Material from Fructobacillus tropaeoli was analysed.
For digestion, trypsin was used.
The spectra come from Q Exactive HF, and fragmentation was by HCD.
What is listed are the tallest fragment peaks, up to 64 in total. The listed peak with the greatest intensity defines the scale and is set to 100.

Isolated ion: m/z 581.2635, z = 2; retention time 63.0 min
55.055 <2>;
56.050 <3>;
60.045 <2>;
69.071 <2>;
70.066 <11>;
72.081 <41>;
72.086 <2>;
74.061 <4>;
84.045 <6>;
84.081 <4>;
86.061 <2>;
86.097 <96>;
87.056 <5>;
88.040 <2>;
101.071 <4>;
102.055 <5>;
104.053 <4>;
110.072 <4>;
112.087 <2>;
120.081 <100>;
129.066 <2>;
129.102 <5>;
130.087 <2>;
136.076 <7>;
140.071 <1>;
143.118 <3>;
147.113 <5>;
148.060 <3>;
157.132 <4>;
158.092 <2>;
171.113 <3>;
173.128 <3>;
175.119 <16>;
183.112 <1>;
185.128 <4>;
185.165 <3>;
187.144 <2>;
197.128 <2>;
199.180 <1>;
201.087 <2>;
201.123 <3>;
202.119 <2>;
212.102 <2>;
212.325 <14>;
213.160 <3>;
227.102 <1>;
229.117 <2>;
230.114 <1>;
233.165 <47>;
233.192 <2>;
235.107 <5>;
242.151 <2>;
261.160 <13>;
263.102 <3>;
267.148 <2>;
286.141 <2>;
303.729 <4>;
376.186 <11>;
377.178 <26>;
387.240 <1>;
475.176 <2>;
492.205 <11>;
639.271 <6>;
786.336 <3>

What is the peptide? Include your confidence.
  FLDFFN(deam)SDR 0.99

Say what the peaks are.
175.119 y1; 377.178 y3; 492.205 y4; 639.271 y5; 786.336 y6; 261.160 b2; 376.186 b3; 158.092 y1-17; 475.176 y4-17; 233.165 a2; 201.123 int LD-28; 229.117 int LD; 235.107 int DF-28; 263.102 int DF; 60.045 imm(S); 86.097 imm(L/I); 88.040 imm(D); 112.087 imm(R-17); 120.081 imm(F)

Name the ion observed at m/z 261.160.
m/z: 261.160 | Ion: b2 | Description: the first 2 residues (FL), charge 1+